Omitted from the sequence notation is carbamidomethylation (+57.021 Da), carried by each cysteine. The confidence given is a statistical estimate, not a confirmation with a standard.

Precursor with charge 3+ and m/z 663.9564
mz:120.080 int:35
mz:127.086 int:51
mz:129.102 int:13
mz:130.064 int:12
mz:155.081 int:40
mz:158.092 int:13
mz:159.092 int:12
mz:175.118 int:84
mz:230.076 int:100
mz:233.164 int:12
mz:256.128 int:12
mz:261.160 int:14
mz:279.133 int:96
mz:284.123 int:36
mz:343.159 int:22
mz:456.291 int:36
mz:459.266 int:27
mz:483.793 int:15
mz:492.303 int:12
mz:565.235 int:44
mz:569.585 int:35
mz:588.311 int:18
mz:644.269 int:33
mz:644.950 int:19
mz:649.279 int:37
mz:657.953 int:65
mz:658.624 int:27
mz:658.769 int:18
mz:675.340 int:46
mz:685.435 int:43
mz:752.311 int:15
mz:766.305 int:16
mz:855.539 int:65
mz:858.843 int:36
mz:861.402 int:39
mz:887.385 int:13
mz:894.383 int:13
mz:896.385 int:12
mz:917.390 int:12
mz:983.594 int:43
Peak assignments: none made
Suggested sequence: unidentified

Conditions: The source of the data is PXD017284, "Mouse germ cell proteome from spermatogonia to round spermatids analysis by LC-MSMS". Biological source: Mus musculus. Digest: trypsin. Instrument: Q Exactive HF, HCD.